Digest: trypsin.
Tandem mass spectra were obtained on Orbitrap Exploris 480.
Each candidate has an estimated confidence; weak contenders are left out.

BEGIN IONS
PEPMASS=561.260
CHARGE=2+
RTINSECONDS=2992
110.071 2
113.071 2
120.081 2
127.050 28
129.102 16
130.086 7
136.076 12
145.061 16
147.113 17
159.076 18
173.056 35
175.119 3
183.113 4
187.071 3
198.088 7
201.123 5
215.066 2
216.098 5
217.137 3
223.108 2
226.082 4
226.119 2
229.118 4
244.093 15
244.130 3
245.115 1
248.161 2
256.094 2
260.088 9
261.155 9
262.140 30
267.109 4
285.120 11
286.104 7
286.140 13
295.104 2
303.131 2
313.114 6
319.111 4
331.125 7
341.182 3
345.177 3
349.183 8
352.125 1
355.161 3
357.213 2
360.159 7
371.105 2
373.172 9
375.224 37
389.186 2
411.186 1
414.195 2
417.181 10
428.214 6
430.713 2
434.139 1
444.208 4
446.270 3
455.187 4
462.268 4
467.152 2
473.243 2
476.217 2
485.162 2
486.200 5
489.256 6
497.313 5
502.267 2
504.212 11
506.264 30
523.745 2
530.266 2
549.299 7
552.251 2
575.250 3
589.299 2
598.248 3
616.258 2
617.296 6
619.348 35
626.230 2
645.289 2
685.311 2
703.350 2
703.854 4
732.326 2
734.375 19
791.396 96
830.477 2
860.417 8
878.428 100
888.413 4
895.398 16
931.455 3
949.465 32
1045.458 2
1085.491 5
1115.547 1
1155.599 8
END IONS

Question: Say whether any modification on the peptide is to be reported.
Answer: Yes, specifically deamidation on N6.

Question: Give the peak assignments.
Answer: y8 (878.428) | y7 (791.396) | y3 (375.224) | b2 (173.056) | y5 (619.348) | y9 (949.465) | y2 (262.140) | y4 (506.264) | y6 (734.375) | int. AS (159.076) | y1 (147.113) | y1-H2O (129.102) | a2 (145.061) | b3 (244.093) | int. GN(deam)L (286.140) | int. GN(deam)LM (417.181) | int. SGN(deam)L (373.172) | int. SGN(deam) (260.088) | y8-H2O (860.417) | b4 (331.125) | int. N(deam)LM (360.159) | y1-NH3 (130.086) | b4-H2O (313.114) | a3 (216.098) | int. N(deam)L-CO (201.123) | b3-H2O (226.082) | int. N(deam)L (229.118) | int. DA (187.071) | y9-H2O (931.455) | y2-H2O (244.130) | b7-H2O (598.248) | b6-H2O (485.162) | y8-H2O²⁺ (430.713) | int. N(deam)LML (473.243) | y10-H2O²⁺ (523.745) | y3-H2O (357.213) | b7 (616.258) | a4 (303.131) | p-H2O²⁺ (552.251) | y2-NH3 (245.115)

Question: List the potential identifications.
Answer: GDASGN(deam)LMLDK
Estimated confidence: very strong, 99%

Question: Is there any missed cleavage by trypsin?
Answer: No missed sites.

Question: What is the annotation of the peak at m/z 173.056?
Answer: m/z 173.056 is due to b2, that is, the first 2 residues (GD), charge 1+.

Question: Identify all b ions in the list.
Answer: b2, b3, b4 and b7.

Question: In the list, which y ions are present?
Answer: y1, y2, y3, y4, y5, y6, y7, y8 and y9.